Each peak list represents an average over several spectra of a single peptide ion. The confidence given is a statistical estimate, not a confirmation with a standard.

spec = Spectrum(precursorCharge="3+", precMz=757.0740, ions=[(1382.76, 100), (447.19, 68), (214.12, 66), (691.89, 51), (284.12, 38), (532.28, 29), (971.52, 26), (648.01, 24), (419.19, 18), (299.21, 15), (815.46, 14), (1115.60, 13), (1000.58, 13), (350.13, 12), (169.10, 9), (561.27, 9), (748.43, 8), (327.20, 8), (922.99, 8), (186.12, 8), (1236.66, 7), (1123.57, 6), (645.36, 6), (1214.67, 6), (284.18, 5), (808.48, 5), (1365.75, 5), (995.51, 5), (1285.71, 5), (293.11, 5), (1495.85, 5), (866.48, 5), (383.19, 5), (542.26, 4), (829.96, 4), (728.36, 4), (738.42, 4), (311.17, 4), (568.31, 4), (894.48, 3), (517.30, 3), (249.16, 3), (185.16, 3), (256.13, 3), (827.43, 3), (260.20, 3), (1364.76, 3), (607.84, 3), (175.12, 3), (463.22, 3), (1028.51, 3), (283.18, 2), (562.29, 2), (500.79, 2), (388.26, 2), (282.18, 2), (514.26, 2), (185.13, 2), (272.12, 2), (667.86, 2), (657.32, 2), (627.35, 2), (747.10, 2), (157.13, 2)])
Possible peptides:
- GGVIPGEYIPAVDK(+58.01)GIQEQLK, strong, 90%
Modifications: carboxymethylation on K14
Formula: C102H165N25O33
Share of listed intensity explained: 19%
From protein: Elongation factor G (fusA, P0A6M8)
Protein's organism: Escherichia coli
Order not shown by the fragments: G1-V3, P5-K14, G15-I16, L20-K21
Fragment matches: 186.12 a3, 214.12 b3, 260.20 y2, 299.21 a4, 327.20 b4, 388.26 y3, 517.30 y4, 645.36 y5, 815.46 y7, 1365.75 y12-H2O

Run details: Species: Escherichia coli. How were the ions fragmented? By HCD.